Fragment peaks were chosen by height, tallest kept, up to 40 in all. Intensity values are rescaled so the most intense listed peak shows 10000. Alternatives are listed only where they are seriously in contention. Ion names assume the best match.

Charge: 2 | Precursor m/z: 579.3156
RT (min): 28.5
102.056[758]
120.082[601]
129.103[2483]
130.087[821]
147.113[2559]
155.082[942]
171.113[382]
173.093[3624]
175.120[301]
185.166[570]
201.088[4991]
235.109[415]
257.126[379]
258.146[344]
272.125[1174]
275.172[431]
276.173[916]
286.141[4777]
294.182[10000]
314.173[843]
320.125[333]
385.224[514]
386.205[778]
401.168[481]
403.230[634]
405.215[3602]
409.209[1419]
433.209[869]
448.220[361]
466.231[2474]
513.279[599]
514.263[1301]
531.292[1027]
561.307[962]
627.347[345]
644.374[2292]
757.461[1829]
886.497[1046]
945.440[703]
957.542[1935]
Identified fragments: 102.056 (E immonium), 129.103 (y(1)-H2O), 130.087 (y(1)-NH3), 147.113 (y(1)), 173.093 (a(2)), 201.088 (b(2)), 257.126 (int QQ), 258.146 (y(2)-NH3), 272.125 (b(3)), 275.172 (y(2)), 314.173 (int AEL), 385.224 (y(3)-H2O), 386.205 (y(3)-NH3), 401.168 (b(4)), 403.230 (y(3)), 513.279 (y(4)-H2O), 514.263 (y(4)-NH3), 531.292 (y(4)), 644.374 (y(5)), 757.461 (y(6)), 886.497 (y(7)), 957.542 (y(8))
Likeliest peptide: AEAELLQQQK
Confidence: near certain, 99%
Mods: none
Calculated mass: 1156.6088 Da
Error: +6.8 ppm
Matched intensity: 51%
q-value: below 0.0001
Taxon: Homo sapiens
Observed mass: 1156.617 Da

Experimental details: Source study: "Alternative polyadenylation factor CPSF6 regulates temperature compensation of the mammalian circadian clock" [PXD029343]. Biological source: Homo sapiens. Recorded for this sample: strain: U-2 OS; material: cells. Peptides were produced with trypsin as the protease. Fragment spectra were generated by HCD and measured on Q Exactive HF.